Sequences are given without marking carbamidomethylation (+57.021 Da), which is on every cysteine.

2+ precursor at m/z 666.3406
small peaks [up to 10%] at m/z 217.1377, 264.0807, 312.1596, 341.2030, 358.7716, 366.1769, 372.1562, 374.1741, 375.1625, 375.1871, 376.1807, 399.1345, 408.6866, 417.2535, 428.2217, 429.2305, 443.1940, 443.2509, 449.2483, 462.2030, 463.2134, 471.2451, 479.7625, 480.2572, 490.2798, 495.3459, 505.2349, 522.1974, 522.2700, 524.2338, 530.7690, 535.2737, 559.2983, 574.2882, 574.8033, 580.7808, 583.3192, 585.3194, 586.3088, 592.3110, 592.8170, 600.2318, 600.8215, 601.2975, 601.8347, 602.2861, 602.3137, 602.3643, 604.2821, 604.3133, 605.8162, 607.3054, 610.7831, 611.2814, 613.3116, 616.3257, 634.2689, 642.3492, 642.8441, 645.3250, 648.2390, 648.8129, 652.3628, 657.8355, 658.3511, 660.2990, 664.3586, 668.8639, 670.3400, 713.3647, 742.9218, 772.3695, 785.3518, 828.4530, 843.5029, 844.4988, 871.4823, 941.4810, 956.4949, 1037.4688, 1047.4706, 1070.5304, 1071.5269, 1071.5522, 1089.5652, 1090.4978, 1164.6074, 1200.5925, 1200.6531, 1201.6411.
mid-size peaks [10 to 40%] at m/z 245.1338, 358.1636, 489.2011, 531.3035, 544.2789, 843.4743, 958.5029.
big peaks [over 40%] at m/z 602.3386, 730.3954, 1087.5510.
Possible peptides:
  MLEDIQANNKR	99%
Mods: none
Formula: C54H94N18O19S
Error: +0.2 ppm
Intensity explained: 68%
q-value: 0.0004
Measured neutral mass: 1330.667 Da
Residues the ladder does not order: N9-R11
What each peak is: 217.1377: a2 | 245.1338: b2 | 358.1636: internal LED | 374.1741: b3 | 417.2535: y3 | 471.2451: y8-NH3++ | 479.7625: y8++ | 489.2011: b4 | 531.3035: y4 | 535.2737: y9-H2O++ | 544.2789: y9++ | 574.2882: a5 | 585.3194: y5-NH3 | 592.3110: y10-NH3++ | 592.8170: y10-NH3++ isotope | 600.8215: y10++ | 602.2861: b5 | 602.3386: y5 | 657.8355: precursor-NH3++ | 713.3647: y6-NH3 | 730.3954: y6 | 843.4743: y7 | 941.4810: y8-NH3 | 958.5029: y8 | 1070.5304: y9-NH3 | 1071.5269: y9-NH3 isotope | 1087.5510: y9

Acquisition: The sample was obtained from Adineta vaga. Recorded for this sample: material: whole animal soluble protein extract. The digest was prepared with trypsin. For these measurements the instrument was timsTOF Pro.